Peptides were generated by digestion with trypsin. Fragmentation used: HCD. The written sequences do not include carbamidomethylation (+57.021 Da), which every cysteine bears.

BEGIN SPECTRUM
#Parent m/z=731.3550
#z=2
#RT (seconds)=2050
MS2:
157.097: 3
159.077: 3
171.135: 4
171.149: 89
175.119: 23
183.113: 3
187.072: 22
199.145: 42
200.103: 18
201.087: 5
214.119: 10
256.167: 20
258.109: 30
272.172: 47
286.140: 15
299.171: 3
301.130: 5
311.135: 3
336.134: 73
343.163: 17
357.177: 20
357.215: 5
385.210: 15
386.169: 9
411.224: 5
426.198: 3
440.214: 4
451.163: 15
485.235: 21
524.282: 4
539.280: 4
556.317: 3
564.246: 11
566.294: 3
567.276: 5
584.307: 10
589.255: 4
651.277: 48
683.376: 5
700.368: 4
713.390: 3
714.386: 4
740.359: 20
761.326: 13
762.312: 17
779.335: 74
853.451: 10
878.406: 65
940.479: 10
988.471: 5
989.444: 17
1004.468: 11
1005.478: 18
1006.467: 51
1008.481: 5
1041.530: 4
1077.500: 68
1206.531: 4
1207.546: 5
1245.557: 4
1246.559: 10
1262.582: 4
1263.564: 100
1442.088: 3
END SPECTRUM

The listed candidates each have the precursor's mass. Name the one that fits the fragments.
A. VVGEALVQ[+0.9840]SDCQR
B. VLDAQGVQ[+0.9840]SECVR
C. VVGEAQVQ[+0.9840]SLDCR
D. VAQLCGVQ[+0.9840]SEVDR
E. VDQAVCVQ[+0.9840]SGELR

C fits best. Matches among the b and y ions: 8 for A, 5 for B, 12 for C, 2 for D and 2 for E.

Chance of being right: 99%
Peak assignments:
ion	m/z
y11	1263.564
a2	171.149
y6	779.335
y9	1077.500
y7	878.406
y8	1006.467
b2	199.145
internal GEA	258.109
y1	175.119
internal GE	187.072
b3	256.167
internal QVQ[+0.9840]	357.177
internal AQ	200.103
y6-NH3	762.312
y8-NH3	989.444
internal VGE	286.140
b4	385.210
y6-H2O	761.326
b6	584.307
internal GEAQ	386.169
b6-NH3	567.276
a4	357.215
internal EA	201.087
b7	683.376
y10	1206.531
y11-H2O	1245.557
internal AQV	299.171
internal GE-CO	159.077
b6-H2O	566.294
internal VG	157.097